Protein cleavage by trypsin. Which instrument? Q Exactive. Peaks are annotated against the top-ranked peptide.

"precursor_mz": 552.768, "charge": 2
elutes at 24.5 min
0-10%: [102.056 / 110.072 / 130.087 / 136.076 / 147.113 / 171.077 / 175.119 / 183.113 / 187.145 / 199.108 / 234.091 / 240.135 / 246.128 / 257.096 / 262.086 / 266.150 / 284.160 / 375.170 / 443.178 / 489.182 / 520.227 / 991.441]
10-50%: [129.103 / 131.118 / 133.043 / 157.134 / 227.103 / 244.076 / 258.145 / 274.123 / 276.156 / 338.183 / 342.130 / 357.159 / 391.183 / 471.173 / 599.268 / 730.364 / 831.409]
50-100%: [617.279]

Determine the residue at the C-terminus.
Lysine, i.e. K.

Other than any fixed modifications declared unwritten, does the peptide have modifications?
Yes, it is modified: carbamidomethylation on C2.

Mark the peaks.
617.279 y5
342.130 int. PED
471.173 int. PEDE
276.156 y2
258.145 y2-H2O
391.183 y3
129.103 y1-H2O
133.043 C(cam) immonium
274.123 b2
227.103 int. PE
730.364 y6
599.268 y5-H2O
357.159 b3-H2O
244.076 int. C[Carbamidomethyl]T-H2O
831.409 y7
246.128 a2
262.086 int. C[Carbamidomethyl]T
147.113 y1
991.441 y8
375.170 b3
199.108 int. PE-CO
520.227 y4
130.087 y1-NH3
234.091 int. C[Carbamidomethyl]T-CO
102.056 E immonium

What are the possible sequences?
* IC[Carbamidomethyl]TLPEDEK: 99%

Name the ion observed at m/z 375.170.
At m/z 375.170 the ion is b3, which denotes the first 3 residues (ICT), charge 1+.

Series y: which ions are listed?
y1, y2, y3, y4, y5, y6, y7 and y8.